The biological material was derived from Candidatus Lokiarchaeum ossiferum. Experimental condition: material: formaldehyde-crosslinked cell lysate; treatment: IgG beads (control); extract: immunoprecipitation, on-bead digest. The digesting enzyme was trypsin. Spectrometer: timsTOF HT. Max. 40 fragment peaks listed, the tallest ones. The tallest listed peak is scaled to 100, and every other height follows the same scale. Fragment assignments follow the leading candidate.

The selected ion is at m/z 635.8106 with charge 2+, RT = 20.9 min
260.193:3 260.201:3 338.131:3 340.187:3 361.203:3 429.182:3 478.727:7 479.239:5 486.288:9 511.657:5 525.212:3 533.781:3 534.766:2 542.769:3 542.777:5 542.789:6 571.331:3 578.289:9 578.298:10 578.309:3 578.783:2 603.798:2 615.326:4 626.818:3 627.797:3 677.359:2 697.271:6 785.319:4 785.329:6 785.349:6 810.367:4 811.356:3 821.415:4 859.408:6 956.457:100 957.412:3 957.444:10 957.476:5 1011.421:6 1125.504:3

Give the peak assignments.
260.193 -> y2; 486.288 -> y4; 615.326 -> y5; 859.408 -> y7; 956.457 -> y8; 478.727 -> y8++; 542.777 -> y9++; 578.298 -> y10++; 785.329 -> b7; 1011.421 -> b9; 533.781 -> y9-H2O++; 626.818 -> precursor-H2O++; 340.187 -> PEI internal

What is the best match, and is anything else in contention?
DAKPDEEPEIK
Conf.: very high